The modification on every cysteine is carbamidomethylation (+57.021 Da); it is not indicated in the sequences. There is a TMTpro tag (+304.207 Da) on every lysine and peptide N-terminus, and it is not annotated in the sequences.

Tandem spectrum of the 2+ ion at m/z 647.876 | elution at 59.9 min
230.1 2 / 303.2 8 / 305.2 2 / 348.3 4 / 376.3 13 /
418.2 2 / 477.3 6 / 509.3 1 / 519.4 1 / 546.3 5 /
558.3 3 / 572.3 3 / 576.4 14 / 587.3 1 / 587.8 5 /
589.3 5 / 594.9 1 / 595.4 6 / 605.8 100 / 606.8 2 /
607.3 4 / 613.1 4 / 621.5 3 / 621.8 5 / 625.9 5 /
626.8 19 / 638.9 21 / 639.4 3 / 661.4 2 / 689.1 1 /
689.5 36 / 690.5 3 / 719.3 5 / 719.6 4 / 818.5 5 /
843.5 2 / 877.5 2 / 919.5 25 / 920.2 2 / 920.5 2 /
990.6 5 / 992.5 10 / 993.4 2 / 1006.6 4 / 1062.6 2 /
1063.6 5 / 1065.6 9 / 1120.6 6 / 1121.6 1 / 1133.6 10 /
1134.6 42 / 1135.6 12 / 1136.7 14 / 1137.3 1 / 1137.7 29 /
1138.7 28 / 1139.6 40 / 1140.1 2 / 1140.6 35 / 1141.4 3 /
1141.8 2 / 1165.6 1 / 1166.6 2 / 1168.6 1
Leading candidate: ATVLPGYGGR
Assignment confidence: 0.99
Chemical formula: C52[13C]7H96N14[15N]2O16
Calculated mass: 1293.7366 Da
Share of listed intensity explained: 26%
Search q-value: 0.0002
Source protein: DUF5107 domain-containing protein (KY5_6833, A0A291QJF6)
Location: 92-101
Species: Streptomyces formicae
Precursor neutral mass: 1293.737 Da
Residues whose order the peaks leave open: P5-G6
Explained peaks: 348.3 a1; 376.3 b1; 477.3 b2; 558.3 b3-H2O; 576.4 b3; 589.3 y6-NH3; 638.9 prec-H2O++; 689.5 b4; 690.5 b4 M+1; 719.3 y7; 818.5 y8; 843.5 b6; 919.5 y9; 1006.6 b7; 1063.6 b8; 1120.6 b9; 1121.6 b9 M+1

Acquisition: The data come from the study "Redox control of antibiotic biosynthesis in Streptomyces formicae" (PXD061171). The biological source of the sample is Streptomyces formicae. The peptides result from digestion with trypsin. Run on Orbitrap Eclipse, fragmented with CID. Fragment masses are of low resolution, good to about 0.5 m/z.